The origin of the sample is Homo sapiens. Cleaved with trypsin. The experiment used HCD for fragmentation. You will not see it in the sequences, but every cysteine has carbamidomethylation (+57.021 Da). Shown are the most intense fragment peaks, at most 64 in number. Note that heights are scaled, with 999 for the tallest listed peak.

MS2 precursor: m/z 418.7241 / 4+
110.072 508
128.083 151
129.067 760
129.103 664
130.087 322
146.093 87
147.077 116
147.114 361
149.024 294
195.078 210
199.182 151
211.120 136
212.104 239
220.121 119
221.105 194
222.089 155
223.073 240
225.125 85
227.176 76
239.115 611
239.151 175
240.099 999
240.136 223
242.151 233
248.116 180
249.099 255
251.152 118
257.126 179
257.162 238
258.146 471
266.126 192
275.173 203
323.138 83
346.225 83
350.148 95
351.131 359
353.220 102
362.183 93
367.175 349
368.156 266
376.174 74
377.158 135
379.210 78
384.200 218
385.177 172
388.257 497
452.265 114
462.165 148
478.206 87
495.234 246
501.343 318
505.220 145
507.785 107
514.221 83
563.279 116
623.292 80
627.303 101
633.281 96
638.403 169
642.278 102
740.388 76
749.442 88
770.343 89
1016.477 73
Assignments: 147.114 is y1 +K; 275.173 is y2 +Q; 388.257 is y3 +L; 501.343 is y4 +L; 638.403 is y5 +H; 452.265 is y7(2+) +HQ; 257.126 is b2 +QQ; 129.103 is y1-H2O; 130.087 is y1-NH3; 257.162 is y2-H2O; 258.146 is y2-NH3; 749.442 is y6-NH3; 507.785 is y8-NH3(2+); 239.115 is b2-H2O; 240.099 is b2-NH3; 367.175 is b3-H2O; 368.156 is b3-NH3; 495.234 is b4-H2O; 623.292 is b5-H2O; 1016.477 is b8-H2O; 199.182 is internal-LL-CO; 227.176 is internal-LL; 242.151 is internal-LQ; 251.152 is internal-HL; 266.126 is internal-QH; 379.210 is internal-QHL; 110.072 is H immonium
Peptide: QQQQQQHQHLLQK (99%)
Modifications: none
Theoretical neutral mass: 1670.8601 Da
Explained intensity: 56%
Precursor neutral mass: 1670.867 Da
Order not shown by the fragments: H7-Q8